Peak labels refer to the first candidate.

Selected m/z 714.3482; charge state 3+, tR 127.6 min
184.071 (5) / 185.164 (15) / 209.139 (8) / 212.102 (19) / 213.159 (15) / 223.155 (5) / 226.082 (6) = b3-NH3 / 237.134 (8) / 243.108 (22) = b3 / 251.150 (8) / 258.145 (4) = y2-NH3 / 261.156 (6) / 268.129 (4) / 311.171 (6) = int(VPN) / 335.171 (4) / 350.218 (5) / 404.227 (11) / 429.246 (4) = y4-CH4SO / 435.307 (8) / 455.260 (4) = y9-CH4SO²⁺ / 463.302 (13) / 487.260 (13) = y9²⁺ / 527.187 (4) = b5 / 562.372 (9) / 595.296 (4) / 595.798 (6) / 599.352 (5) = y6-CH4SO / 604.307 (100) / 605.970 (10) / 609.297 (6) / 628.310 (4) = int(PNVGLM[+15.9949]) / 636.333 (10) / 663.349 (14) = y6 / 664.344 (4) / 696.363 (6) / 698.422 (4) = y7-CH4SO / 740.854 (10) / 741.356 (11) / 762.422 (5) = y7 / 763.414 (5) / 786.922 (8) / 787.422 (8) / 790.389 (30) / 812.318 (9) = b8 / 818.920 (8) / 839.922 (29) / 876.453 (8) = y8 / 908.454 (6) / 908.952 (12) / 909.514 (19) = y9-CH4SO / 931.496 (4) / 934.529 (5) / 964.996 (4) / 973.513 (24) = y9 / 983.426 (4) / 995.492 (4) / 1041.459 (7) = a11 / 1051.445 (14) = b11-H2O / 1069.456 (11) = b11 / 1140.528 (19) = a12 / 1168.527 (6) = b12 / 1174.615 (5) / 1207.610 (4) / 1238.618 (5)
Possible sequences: {"NGAFDPSTIGSVPNVGLM[+15.9949]AQK + a sodium ion in place of a proton (+21.982 Da) (site open)": "low, 40%"}

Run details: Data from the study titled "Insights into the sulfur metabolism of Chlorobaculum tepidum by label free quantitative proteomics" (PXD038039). The sample under study is from Chlorobaculum tepidum TLS. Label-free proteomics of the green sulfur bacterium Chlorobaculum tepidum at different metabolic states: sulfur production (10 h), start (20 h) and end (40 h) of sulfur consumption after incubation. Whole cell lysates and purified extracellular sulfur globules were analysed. The sample: material: whole cell lysate; time: 40 hours post incubation. Proteins were cut into peptides with trypsin. Precursors were fragmented using HCD.